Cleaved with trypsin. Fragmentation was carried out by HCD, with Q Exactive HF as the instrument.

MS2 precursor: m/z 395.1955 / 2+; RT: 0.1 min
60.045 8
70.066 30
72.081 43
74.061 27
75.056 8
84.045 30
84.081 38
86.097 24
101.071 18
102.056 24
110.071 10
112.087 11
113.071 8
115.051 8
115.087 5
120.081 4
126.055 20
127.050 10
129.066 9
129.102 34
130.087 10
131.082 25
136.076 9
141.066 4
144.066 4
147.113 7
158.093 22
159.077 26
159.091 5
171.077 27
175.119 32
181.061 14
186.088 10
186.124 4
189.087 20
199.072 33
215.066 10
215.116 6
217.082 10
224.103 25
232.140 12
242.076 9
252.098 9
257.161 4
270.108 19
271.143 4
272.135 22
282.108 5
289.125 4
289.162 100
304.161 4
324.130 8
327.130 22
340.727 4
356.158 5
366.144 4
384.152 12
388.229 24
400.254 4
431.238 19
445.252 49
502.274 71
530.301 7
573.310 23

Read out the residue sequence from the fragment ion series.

Since the precursor at m/z 395.1955 has charge 2+, its neutral mass is 788.376 Da.

Take water plus a proton (19.018) as the start and read the y series from the C-terminus:
y1 175.119: +156.101 = R
y2 232.140: +57.021 = G
y3 289.162: +57.022 = G
y4 388.229: +99.067 = V
y5 445.252: +57.023 = G
y6 502.274: +57.022 = G
y7 573.310: +71.036 = A
MH+ minus the last y ion: 216.07 = a mass that would fit C + L/I, or D + T, or E + S

What the steps support is (216.07 Da)AGGVGGR; they leave the rest open.

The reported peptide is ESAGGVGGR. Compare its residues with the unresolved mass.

ES weighs 216.075, for the gap of 216.07.
The peptide's calculated mass is 788.378 Da.

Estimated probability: 99%
Peak assignments: 60.045 = immonium S, 72.081 = immonium V, 84.045 = immonium E-H2O, 101.071 = int. AG-CO, 102.056 = a1, 112.087 = immonium R-NH3, 115.051 = int. GG, 129.066 = int. AG, 131.082 = int. SA-CO, 141.066 = int. SA-H2O, 158.093 = y1-NH3, 159.077 = int. SA, 175.119 = y1, 186.088 = int. AGG, 189.087 = a2, 199.072 = b2-H2O, 215.116 = y2-NH3, 217.082 = b2, 232.140 = y2, 270.108 = b3-H2O, 271.143 = int. GGVG, 272.135 = y3-NH3, 289.162 = y3, 327.130 = b4-H2O, 384.152 = b5-H2O, 388.229 = y4, 445.252 = y5, 502.274 = y6, 573.310 = y7